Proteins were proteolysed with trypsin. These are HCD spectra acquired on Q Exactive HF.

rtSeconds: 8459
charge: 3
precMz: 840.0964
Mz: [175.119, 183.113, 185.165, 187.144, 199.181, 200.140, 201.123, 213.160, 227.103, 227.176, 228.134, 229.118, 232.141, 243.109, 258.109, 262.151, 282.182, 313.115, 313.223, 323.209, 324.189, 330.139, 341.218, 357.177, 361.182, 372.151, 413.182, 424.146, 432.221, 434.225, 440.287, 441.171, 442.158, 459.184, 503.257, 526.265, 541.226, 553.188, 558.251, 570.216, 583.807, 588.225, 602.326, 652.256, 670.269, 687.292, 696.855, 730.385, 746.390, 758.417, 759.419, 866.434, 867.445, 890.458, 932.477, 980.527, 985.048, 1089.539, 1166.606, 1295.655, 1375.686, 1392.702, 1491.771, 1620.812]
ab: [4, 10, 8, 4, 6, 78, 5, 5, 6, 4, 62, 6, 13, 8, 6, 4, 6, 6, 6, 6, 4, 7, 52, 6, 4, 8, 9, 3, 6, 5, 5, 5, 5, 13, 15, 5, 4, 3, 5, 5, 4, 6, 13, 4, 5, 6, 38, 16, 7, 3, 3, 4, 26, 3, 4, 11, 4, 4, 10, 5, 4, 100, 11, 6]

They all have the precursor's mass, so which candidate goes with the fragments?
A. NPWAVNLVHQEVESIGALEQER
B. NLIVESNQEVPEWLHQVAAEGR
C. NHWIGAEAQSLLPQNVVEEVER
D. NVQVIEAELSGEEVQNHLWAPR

NLIVESNQEVPEWLHQVAAEGR, option B.

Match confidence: secure, 99%
Identified fragments: 175.119 y1, 185.165 internal IV-CO, 199.181 internal LI-CO, 200.140 a2, 201.123 internal VE-CO, 213.160 internal IV, 227.103 internal PE, 227.176 internal LI, 228.134 b2, 229.118 internal VE, 232.141 y2, 243.109 internal NQ, 258.109 internal QE, 313.223 a3, 323.209 b3-H2O, 324.189 b3-NH3, 330.139 internal SNQ, 341.218 b3, 357.177 internal QEV, 361.182 y3, 372.151 internal NQE, 413.182 internal PEW, 432.221 y4, 434.225 y8^2, 440.287 b4, 459.184 internal ESNQ, 503.257 y5, 526.265 internal PEWL, 583.807 y10^2, 602.326 y6, 696.855 y12^2, 730.385 y7, 746.390 y13^2, 866.434 y15-NH3^2, 867.445 y8, 980.527 y9, 1089.539 y19^2, 1166.606 y10, 1295.655 y11, 1375.686 y12-NH3, 1392.702 y12, 1491.771 y13, 1620.812 y14